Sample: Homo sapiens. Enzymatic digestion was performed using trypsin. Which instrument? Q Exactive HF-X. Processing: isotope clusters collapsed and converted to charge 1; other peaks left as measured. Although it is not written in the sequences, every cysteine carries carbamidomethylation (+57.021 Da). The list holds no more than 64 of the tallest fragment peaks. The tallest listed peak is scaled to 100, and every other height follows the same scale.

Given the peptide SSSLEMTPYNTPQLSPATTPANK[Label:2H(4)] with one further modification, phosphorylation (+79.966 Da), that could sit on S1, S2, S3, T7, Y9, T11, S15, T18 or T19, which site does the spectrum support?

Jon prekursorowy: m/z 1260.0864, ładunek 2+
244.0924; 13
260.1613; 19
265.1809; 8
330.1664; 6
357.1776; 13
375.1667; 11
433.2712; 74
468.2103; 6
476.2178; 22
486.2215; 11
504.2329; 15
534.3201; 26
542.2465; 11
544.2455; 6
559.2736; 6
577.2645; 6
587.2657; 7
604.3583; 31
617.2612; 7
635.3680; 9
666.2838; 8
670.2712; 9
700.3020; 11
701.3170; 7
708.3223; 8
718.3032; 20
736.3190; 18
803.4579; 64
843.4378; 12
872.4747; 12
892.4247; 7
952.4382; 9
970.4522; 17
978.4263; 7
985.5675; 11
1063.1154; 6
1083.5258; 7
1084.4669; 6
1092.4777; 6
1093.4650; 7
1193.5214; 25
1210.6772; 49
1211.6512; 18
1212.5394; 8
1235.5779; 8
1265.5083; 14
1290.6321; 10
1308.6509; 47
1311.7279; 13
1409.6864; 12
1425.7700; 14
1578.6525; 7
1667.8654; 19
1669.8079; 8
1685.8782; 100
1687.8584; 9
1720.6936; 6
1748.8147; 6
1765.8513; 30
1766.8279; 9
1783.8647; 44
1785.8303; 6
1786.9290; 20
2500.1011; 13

The position is S15, as in SSSLEMTPYNTPQLS[Phospho]PATTPANK[Label:2H(4)]. With the modification on S15 there is a fit to y6 at 635.3680 and y8 at 803.4579; with it on T18 there is not. A modification at S15 accounts for y9 at 970.4522, y10 at 1083.5258 and y12 at 1308.6509, whereas one at T11 does not. Supporting ion data: y5 at 534.3201, y6 at 635.3680 and y8 at 803.4579. Fit: S15, not T19.

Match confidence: confident
Annotation:
  265.1809 y2
  433.2712 y4
  534.3201 y5
  635.3680 y6
  803.4579 y8
  970.4522 y9
  1083.5258 y10
  1308.6509 y12
  1409.6864 y13
  1783.8647 y16
  892.4247 y16 2+
  504.2329 b5
  736.3190 b7
  872.4747 y9-H3PO4
  952.4382 y9-H2O
  985.5675 y10-H3PO4
  1210.6772 y12-H3PO4
  1290.6321 y12-H2O
  1311.7279 y13-H3PO4
  1425.7700 y14-H3PO4
  1685.8782 y16-H3PO4
  1765.8513 y16-H2O
  1766.8279 y16-NH3
  843.4378 y16-H3PO4 2+
  1786.9290 y17-H3PO4
  244.0924 b3-H2O
  357.1776 b4-H2O
  486.2215 b5-H2O
  617.2612 b6-H2O
  718.3032 b7-H2O
  978.4263 b9-H2O
  1092.4777 b10-H2O
  1093.4650 b10-NH3
  1193.5214 b11-H2O
  708.3223 a7
  330.1664 internal SLE
  375.1667 internal PYN
  476.2178 internal TPYN